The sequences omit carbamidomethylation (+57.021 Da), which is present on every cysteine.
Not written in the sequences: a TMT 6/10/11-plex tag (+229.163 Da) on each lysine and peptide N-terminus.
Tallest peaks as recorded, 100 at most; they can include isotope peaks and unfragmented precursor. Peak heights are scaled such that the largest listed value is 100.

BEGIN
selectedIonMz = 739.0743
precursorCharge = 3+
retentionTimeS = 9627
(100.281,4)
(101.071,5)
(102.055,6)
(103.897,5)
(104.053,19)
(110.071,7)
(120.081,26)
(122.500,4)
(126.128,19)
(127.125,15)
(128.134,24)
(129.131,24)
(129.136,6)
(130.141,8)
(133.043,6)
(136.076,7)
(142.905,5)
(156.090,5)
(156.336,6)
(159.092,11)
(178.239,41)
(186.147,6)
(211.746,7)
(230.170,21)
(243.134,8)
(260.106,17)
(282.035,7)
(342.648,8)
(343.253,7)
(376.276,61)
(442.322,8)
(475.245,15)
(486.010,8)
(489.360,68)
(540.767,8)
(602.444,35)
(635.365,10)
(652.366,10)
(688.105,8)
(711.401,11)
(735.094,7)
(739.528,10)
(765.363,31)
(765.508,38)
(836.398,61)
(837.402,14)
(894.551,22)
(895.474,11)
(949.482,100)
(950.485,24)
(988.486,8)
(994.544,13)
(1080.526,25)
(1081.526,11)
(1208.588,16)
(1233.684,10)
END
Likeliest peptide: QYEDALMQLEYILK [0.99]
Modified residues: only the fixed ones
Calculated monoisotopic mass: 2214.2012 Da
Error: -0.1 ppm
Matched intensity: 70%
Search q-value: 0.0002
Protein: Cytochrome P450 family 20 subfamily A member 1 (CYP20A1, A0ABI7ZVH4)
Position in protein: 229-242
Organism: Felis catus
Precursor neutral mass: 2214.201 Da
Peak labels: 101.071 (Q immonium); 102.055 (E immonium); 104.053 (M immonium); 126.128 (reporter ion); 127.125 (reporter ion); 128.134 (reporter ion); 129.131 (reporter ion); 129.136 (reporter ion); 130.141 (reporter ion); 136.076 (Y immonium); 230.170 (intact tag); 243.134 (internal LE); 260.106 (internal MQ); 376.276 (y(1)); 489.360 (y(2)); 602.444 (y(3)); 765.363 (b(4)); 765.508 (y(4)); 836.398 (b(5)); 837.402 (b(5) isotope); 894.551 (y(5)); 949.482 (b(6)); 950.485 (b(6) isotope); 1080.526 (b(7)); 1081.526 (b(7) isotope); 1208.588 (b(8))

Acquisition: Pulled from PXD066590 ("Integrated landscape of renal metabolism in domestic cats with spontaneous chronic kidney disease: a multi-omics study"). The sample was sourced from Felis catus. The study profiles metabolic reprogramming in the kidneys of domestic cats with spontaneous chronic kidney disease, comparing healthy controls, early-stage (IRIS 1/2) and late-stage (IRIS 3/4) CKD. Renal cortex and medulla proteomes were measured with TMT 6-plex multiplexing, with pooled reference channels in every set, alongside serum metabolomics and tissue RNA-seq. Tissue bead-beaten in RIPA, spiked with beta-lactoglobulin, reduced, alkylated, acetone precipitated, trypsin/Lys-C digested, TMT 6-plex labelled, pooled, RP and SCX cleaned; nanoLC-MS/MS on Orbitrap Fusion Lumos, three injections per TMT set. The digest was prepared with trypsin. The experiment used Orbitrap Fusion Lumos as its mass spectrometer.